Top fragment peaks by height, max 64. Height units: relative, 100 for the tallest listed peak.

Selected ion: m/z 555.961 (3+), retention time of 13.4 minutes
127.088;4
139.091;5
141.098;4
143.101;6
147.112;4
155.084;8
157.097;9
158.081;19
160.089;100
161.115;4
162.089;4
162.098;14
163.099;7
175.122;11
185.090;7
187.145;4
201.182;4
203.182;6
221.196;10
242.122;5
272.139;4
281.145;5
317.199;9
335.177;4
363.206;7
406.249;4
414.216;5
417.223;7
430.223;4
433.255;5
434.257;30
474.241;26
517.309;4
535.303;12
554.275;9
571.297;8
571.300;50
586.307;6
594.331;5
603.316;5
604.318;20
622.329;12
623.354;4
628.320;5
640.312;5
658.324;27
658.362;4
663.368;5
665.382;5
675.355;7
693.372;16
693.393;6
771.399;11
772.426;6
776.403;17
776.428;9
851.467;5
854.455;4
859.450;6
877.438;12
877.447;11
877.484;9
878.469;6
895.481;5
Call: [iTRAQ8plex]-ETSATTLSPGAGNR
Posterior probability: 99%
Share of listed intensity explained: 38%
Bonds covered: 10 of 13
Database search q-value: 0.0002
From protein: Testis-expressed protein 264 homolog (Tex264, E9Q137)
Location: 236-249
Species: Mus musculus
Order taken from the database: A11-N13
Assigned peaks:
175.12	y1+
272.14	y2-NH3+
417.22	y4+
434.26	b1+
474.24	y5+
535.30	b2+
554.28	y6-NH3+
571.30	y6+
594.33	a3+
604.32	b3-H2O+
622.33	b3+
640.31	y7-H2O+
658.32	y7+
665.38	a4+
675.36	b4-H2O+
693.37	b4+
771.40	y8+
776.40	b5-H2O+
854.46	y9-H2O+
877.45	b6-H2O+
895.48	b6+

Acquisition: Species: Mus musculus. Recorded for this sample: material: cultured fibroblast cells; time: 24 h treatment; medium: DMEM with 10% fetal bovine serum; mixed in run: normal NIH-3T3 and Ras-transformed NIH-3T3 cells treated with vehicle (DMSO), geldanamycin, PU-H71 or pochoxime A. Digestion: trypsin. The mass spectrometer was TripleTOF 5600.